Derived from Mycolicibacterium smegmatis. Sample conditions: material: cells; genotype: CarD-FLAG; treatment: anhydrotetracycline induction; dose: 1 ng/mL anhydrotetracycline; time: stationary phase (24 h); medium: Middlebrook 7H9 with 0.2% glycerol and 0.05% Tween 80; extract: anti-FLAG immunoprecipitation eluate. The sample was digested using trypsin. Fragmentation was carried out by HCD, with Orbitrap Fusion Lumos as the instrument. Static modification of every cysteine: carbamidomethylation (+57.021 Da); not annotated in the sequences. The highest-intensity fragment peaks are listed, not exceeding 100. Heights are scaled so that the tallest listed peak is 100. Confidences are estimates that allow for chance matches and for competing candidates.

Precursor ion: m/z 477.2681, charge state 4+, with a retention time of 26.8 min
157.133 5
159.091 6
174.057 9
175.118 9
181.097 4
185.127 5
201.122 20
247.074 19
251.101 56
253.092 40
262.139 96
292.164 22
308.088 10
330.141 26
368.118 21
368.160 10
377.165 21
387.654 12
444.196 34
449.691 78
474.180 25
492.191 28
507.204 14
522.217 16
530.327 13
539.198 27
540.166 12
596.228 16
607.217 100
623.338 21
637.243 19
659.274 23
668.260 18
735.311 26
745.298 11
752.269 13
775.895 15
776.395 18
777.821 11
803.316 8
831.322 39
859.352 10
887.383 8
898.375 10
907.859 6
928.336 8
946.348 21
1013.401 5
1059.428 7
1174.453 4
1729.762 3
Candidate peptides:
1. KVKPPRTHWDMLLER	90%
Monoisotopic mass: 1905.0407 Da | Precursor error: +1.4 ppm | Explained intensity: 8% | Bonds covered: 5 of 14 | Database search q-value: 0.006 | Organism: Mycolicibacterium smegmatis | Order taken from the database: K1-K3, P4-W9, L12-E14
Interpreted peaks: immonium W 159.09; y(1) 175.12; y(4) 530.33; b(10)^2+ 623.34; y(12)^2+ 775.90; y(6) 776.40